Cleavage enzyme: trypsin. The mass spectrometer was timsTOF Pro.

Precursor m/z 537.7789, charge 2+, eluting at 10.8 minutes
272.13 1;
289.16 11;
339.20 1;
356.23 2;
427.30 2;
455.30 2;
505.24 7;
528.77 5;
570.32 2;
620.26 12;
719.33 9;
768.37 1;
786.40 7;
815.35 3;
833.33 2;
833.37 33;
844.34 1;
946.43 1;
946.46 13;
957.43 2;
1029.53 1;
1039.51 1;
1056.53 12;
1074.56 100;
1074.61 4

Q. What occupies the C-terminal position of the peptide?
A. Arginine, written R.

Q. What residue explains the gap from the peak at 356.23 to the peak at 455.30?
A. Gap of 99.07 observed, consistent with residue mass 99.07 for valine (V).

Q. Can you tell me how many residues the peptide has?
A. The peptide is 9 residues long.

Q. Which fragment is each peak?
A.
y2	289.16
y4	505.24
y5	620.26
y6	719.33
y7	833.37
y8	946.46
b3	356.23
b4	455.30
b5	570.32
b7	786.40
y2-NH3	272.13
b3-NH3	339.20
a4	427.30
precursor	1074.56

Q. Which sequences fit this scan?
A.
  KINVDTDNR	99%